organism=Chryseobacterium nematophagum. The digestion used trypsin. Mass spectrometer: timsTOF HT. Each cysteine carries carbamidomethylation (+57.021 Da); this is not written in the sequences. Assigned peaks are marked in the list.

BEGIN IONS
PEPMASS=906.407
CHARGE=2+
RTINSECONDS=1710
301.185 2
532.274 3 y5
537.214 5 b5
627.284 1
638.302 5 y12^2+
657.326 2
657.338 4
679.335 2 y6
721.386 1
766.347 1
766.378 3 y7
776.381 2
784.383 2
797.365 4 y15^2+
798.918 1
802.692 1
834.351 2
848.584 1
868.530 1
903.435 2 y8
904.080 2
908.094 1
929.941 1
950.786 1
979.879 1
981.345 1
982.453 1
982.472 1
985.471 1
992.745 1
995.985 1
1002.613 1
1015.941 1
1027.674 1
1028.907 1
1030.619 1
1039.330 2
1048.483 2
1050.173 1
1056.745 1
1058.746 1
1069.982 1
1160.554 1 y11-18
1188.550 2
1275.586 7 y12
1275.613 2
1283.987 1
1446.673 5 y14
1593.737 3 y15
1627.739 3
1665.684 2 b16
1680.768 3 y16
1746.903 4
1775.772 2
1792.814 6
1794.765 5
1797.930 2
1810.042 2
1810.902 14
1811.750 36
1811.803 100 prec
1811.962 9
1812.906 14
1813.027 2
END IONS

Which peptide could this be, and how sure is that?
MSFGNPSSTHSFGQEAK [99%]

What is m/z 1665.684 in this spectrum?
m/z: 1665.684 | Ion: b16 | Description: the first 16 residues (MSFGNPSSTHSFGQEA), charge 1+

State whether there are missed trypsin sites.
The peptide contains none.

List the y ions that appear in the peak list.
y5, y6, y7, y8, y12, y14, y15 and y16.

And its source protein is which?
cysteine desulfurase (D1631_14590, A0A3M7TK92), residues 28 to 44 (not unique: other genes encoding it, 1).